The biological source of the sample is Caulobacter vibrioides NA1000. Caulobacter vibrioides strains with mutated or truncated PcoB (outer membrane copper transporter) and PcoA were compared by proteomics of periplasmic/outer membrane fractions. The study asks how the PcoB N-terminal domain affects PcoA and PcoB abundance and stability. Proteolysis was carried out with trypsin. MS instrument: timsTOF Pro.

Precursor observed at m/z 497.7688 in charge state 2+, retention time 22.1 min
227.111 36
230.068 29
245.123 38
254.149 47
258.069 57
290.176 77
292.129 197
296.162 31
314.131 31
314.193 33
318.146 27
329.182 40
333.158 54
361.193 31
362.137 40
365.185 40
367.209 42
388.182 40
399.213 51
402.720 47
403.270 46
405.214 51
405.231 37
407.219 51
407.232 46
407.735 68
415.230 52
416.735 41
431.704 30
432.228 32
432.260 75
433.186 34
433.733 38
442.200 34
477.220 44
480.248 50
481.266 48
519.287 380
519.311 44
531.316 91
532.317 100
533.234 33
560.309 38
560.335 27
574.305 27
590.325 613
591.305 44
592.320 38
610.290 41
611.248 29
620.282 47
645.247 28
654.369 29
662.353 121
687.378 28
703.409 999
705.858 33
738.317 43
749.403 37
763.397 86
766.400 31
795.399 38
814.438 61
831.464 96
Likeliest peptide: YQLASAVSR [0.99]
PTMs: none
Formula: C43H71N13O14
Monoisotopic mass: 993.5243 Da
Backbone bonds with an ion: 5 of 8
From protein: 2-nitropropane dioxygenase family protein (CCNA_01641, A0A0H3C7X3)
Protein's organism: Caulobacter vibrioides
Precursor neutral mass: 993.523 Da
Order not shown by the fragments: A6-R9
Annotated peaks:
y2-17	245.123
b2	292.129
internal ASAV	329.182
b3-17	388.182
b3	405.214
y8-18^2	407.232
y4-17	415.230
y4	432.260
y5	519.287
y6	590.325
y7	703.409
y8-17	814.438
y8	831.464